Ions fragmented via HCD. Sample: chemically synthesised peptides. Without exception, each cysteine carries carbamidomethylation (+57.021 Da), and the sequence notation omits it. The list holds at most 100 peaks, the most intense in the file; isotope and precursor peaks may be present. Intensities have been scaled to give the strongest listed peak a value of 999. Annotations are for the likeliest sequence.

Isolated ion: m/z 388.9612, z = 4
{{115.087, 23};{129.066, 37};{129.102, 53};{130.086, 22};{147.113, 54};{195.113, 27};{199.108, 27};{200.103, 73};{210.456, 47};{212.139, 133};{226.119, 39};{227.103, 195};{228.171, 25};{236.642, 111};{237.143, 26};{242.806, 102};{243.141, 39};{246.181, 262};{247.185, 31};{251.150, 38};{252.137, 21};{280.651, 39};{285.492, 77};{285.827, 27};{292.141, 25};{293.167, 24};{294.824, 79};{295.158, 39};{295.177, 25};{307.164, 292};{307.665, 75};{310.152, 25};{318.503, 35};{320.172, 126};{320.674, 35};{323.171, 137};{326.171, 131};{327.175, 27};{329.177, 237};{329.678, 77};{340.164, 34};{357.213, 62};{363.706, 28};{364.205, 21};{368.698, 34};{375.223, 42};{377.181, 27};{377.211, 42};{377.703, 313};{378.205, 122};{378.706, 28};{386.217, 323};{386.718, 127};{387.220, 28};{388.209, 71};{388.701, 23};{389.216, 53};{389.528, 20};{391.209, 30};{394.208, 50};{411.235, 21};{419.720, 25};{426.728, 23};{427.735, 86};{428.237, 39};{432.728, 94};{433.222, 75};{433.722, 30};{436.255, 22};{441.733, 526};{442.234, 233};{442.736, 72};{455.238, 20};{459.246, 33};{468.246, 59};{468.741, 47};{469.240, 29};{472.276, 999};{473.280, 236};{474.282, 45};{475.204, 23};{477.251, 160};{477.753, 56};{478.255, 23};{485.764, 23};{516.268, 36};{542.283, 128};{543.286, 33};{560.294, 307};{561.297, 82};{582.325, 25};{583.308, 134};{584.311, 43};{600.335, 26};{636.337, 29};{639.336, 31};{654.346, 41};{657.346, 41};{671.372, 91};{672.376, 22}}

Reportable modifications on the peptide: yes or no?
Negative.

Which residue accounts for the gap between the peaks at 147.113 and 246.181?
The spacing of 99.068 matches valine (V), whose residue mass is 99.068.

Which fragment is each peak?
y(4) at 472.28, b(8)^2 at 441.73, b(7)^2 at 377.70, b(5) at 560.29, y(2) at 246.18, b(6)^2 at 329.18, y(4) isotope at 473.28, b(8)^2 isotope at 442.23, int PE at 227.10, b(9)^2 at 477.25, int PPQ at 323.17, y(11)^2 at 583.31, int PEV at 326.17, b(5)-H2O at 542.28, b(6)-H2O^2 at 320.17, b(7)^2 isotope at 378.21, y(4)^2 at 236.64, b(8)-H2O^2 at 432.73, y(6) at 671.37, b(5) isotope at 561.30, b(8)^3 at 294.82, b(6)^2 isotope at 329.68, b(8)-NH3^2 at 433.22, int QA at 200.10, b(8)^2 2nd isotope at 442.74, y(3)-H2O at 357.21, b(9)-H2O^2 at 468.25, b(9)^2 isotope at 477.75, y(1) at 147.11, y(1)-H2O at 129.10, int PPQA at 394.21, b(9)-NH3^2 at 468.74, y(4) 2nd isotope at 474.28, y(3) at 375.22, y(6)-NH3 at 654.35, b(6) at 657.35, b(5)^2 at 280.65, b(8)^3 isotope at 295.16, int PQ at 226.12, b(2) at 251.15, b(9)^3 at 318.50, b(6)-H2O^2 isotope at 320.67, b(7)-H2O^2 at 368.70, b(4) at 459.25, b(5)-H2O isotope at 543.29, b(6)-H2O at 639.34, y(2) isotope at 247.19, b(8)-NH3^2 isotope at 433.72, b(9)-NH3^2 isotope at 469.24, b(7)^2 2nd isotope at 378.71, int TP at 199.11, int PP at 195.11, int PEV isotope at 327.18, y(4)^2 isotope at 237.14, y(5) at 600.34, int HAT-H2O at 292.14, y(2)-H2O at 228.17, int HAT at 310.15, y(5)-H2O at 582.33, b(9)^2 2nd isotope at 478.26, y(6) isotope at 672.38, y(1)-NH3 at 130.09, b(7)^3 at 252.14

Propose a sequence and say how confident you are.
IHHATPPQAQPEVK - 99%